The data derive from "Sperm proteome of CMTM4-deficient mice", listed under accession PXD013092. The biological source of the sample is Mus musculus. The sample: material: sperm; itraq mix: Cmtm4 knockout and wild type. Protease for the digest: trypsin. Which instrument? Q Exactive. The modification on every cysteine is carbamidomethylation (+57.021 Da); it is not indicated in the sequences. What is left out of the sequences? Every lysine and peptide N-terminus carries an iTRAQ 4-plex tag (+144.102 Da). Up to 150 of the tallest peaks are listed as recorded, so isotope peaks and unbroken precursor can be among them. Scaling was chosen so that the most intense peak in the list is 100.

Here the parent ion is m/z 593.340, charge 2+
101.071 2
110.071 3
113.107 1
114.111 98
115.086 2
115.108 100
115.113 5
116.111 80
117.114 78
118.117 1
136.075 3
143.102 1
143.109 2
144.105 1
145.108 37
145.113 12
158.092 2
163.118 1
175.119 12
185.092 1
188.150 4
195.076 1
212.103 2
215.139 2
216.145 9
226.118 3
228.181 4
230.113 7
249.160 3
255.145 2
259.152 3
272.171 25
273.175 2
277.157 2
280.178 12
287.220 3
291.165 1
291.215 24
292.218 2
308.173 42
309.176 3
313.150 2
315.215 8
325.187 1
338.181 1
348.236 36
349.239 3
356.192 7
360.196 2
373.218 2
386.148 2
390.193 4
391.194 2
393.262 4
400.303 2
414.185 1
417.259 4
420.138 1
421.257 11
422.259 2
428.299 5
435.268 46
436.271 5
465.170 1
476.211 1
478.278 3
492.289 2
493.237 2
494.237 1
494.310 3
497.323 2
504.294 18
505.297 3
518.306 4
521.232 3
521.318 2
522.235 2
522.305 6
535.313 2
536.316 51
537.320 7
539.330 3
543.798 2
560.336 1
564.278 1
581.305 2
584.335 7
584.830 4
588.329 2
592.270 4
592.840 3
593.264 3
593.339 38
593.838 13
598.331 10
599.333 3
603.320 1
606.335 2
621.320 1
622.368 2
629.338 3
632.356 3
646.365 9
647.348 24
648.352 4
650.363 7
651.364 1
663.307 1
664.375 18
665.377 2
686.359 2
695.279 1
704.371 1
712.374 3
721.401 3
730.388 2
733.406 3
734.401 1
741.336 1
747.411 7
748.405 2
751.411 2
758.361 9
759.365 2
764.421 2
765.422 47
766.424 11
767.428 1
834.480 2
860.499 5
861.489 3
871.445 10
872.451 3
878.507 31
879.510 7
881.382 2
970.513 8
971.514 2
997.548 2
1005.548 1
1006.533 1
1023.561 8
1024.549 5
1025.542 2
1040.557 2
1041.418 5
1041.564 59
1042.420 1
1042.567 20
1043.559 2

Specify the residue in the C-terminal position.
That is lysine (K).

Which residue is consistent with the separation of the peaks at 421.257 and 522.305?
Delta = 101.048; match: threonine (T) (residue mass 101.048).

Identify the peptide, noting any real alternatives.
{"YLTQTSGK": 0.99}

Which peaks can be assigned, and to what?
291.215 -> y_1, 348.236 -> y_2, 435.268 -> y_3, 536.316 -> y_4, 664.375 -> y_5, 765.422 -> y_6, 878.507 -> y_7, 308.173 -> b_1, 421.257 -> b_2, 522.305 -> b_3, 650.363 -> b_4, 751.411 -> b_5, 417.259 -> y_3-H2O, 518.306 -> y_4-H2O, 646.365 -> y_5-H2O, 647.348 -> y_5-NH3, 747.411 -> y_6-H2O, 860.499 -> y_7-H2O, 504.294 -> b_3-H2O, 632.356 -> b_4-H2O, 733.406 -> b_5-H2O, 280.178 -> a_1, 393.262 -> a_2, 494.310 -> a_3, 622.368 -> a_4, 584.335 -> prec-H2O(2+), 593.339 -> prec(2+), 212.103 -> TQ-H2O internal, 215.139 -> LT internal, 230.113 -> TQ internal, 101.071 -> imm Q, 136.075 -> imm Y, 145.108 -> tag ion, 114.111 -> reporter ion, 115.108 -> reporter ion, 115.113 -> reporter ion, 116.111 -> reporter ion, 117.114 -> reporter ion, 118.117 -> reporter ion 13C, 292.218 -> y_1 13C, 309.176 -> b_1 13C, 349.239 -> y_2 13C, 422.259 -> b_2 13C, 436.271 -> y_3 13C, 505.297 -> b_3-H2O 13C, 537.320 -> y_4 13C, 593.838 -> prec(2+) 13C, 648.352 -> y_5-NH3 13C, 651.364 -> b_4 13C, 665.377 -> y_5 13C, 766.424 -> y_6 13C, 767.428 -> y_6 13C2, 879.510 -> y_7 13C

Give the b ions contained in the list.
b1, b2, b3, b4 and b5.